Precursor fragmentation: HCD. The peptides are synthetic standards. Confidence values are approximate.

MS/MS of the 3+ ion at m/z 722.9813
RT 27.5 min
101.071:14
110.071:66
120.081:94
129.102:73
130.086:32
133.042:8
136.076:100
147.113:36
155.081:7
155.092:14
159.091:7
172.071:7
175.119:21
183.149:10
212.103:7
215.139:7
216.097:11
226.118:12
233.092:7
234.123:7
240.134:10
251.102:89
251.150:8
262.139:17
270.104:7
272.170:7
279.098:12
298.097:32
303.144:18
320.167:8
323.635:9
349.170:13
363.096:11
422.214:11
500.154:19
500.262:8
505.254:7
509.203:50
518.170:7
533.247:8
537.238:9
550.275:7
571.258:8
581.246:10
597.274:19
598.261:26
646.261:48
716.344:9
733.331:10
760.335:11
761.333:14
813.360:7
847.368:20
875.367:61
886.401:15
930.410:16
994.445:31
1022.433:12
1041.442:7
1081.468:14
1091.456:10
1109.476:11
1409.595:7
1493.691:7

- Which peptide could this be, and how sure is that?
  DYYRYNFSQGNIHC[+57.0215]SDK, 0.99

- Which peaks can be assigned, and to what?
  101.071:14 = imm. Q
110.071:66 = imm. H
120.081:94 = imm. F
129.102:73 = y1-H2O
130.086:32 = y1-NH3
133.042:8 = imm. C(cam)
136.076:100 = imm. Y
147.113:36 = y1
155.081:7 = ?
155.092:14 = ?
159.091:7 = ?
172.071:7 = internal GN
175.119:21 = ?
183.149:10 = ?
212.103:7 = ?
215.139:7 = ?
216.097:11 = internal SQ
226.118:12 = ?
233.092:7 = ?
234.123:7 = ?
240.134:10 = ?
251.102:89 = a2
251.150:8 = internal IH
262.139:17 = y2
270.104:7 = internal HC[+57.0215]-CO
272.170:7 = ?
279.098:12 = b2
298.097:32 = internal HC[+57.0215]
303.144:18 = ?
320.167:8 = ?
323.635:9 = y5 2+
349.170:13 = y3
363.096:11 = internal C[+57.0215]SD
422.214:11 = internal GNIH
500.154:19 = internal HC[+57.0215]SD
500.262:8 = ?
505.254:7 = ?
509.203:50 = y4
518.170:7 = ?
533.247:8 = ?
537.238:9 = ?
550.275:7 = ?
571.258:8 = ?
581.246:10 = ?
597.274:19 = internal YRYN
598.261:26 = b4
646.261:48 = y5
716.344:9 = ?
733.331:10 = ?
760.335:11 = ?
761.333:14 = ?
813.360:7 = ?
847.368:20 = a6
875.367:61 = b6
886.401:15 = ?
930.410:16 = y8
994.445:31 = a7
1022.433:12 = b7
1041.442:7 = y9-NH3
1081.468:14 = a8
1091.456:10 = b8-H2O
1109.476:11 = b8
1409.595:7 = ?
1493.691:7 = ?

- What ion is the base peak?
  The identity of the m/z 136.076 peak is imm. Y: the immonium ion of tyrosine.